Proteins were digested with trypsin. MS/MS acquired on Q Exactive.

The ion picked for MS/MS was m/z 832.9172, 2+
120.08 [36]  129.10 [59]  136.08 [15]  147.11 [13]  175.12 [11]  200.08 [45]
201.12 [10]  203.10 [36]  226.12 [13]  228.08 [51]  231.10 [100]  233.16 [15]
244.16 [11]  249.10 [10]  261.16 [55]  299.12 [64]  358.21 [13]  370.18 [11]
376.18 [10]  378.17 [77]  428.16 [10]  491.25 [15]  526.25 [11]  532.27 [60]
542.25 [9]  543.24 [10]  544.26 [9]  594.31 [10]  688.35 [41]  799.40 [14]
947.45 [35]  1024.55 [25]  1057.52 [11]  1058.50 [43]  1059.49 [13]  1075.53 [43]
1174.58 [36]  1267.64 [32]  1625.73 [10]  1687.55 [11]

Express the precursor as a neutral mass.
The value is 1663.820 Da, the product of (m/z − 1.00728) and 2.

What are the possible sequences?
1) TEFLVQMQGVGVDNK	high, 99%

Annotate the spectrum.
231.10 b2, 378.17 b3, 532.27 y5, 129.10 y1-H2O, 261.16 y2, 1058.50 y10-NH3, 1075.53 y10, 688.35 y7, 203.10 a2, 120.08 imm F, 1174.58 y11, 947.45 y9, 491.25 b4, 799.40 y8-NH3, 147.11 y1, 1057.52 y10-H2O, 376.18 y3